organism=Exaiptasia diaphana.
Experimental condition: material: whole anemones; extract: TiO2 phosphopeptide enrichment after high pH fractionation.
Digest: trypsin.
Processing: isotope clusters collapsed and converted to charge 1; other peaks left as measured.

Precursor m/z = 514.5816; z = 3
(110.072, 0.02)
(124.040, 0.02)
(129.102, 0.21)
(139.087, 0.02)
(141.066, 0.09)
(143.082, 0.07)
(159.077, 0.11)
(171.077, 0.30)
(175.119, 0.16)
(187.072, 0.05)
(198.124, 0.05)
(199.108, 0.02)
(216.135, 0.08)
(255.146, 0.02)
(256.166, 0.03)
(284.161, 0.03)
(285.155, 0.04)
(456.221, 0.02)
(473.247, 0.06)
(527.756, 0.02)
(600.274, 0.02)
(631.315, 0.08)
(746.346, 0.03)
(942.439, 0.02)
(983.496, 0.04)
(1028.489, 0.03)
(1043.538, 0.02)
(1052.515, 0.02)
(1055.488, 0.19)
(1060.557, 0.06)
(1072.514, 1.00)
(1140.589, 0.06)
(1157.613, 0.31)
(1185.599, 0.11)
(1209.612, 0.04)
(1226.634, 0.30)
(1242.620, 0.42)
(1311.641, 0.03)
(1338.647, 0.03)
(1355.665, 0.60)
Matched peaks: 143.082 P[Oxidation]G-CO internal, 159.077 a2, 171.077 P[Oxidation]G internal, 175.119 y1, 187.072 b2, 284.161 P[Oxidation]GI internal, 473.247 y4, 527.756 y10-H2O++, 600.274 P[Oxidation]GRDGT internal, 631.315 y6, 746.346 y7, 942.439 y9-NH3, 1055.488 y10-NH3, 1072.514 y10, 1185.599 y11, 1242.620 y12, 1338.647 y13-NH3, 1355.665 y13
Peptide: GEP[Oxidation]GIP[Oxidation]GRDGTP[Oxidation]GQR
Match probability: 70%